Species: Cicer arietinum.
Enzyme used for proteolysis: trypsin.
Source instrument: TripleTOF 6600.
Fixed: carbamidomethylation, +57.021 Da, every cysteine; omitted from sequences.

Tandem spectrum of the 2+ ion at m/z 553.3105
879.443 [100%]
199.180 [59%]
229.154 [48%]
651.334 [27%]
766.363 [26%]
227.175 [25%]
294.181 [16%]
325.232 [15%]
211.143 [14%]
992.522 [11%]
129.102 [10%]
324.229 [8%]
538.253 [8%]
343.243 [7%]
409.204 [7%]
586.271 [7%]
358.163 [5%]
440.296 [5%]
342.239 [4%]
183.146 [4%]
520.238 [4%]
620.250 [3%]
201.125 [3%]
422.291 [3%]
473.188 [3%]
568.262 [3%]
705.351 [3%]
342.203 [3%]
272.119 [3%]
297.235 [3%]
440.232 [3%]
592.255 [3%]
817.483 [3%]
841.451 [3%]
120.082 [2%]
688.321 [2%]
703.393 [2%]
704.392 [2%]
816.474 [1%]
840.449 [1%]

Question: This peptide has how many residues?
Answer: 9 residues long.

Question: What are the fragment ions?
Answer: y7 879.44, a2 199.18, y5 651.33, y6 766.36, b2 227.18, y2 294.18, y8 992.52, y1-H2O 129.10, y4 538.25, y3 409.20, internal DIE 358.16, y4-H2O 520.24, internal DIED 473.19, internal ILD 342.20, y7++ 440.23, immonium F 120.08

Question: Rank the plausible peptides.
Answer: LILDIEDFK [0.99]

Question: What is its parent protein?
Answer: Biotin carboxylase (LOC101505461, A0A1S2YEA7), residues 495 to 503.

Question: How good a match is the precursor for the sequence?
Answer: The calculated m/z is 553.3106, so the error is -0.2 ppm.

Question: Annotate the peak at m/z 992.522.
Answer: Assignment for m/z 992.522: y8, i.e. the last 8 residues (ILDIEDFK), charge 1+.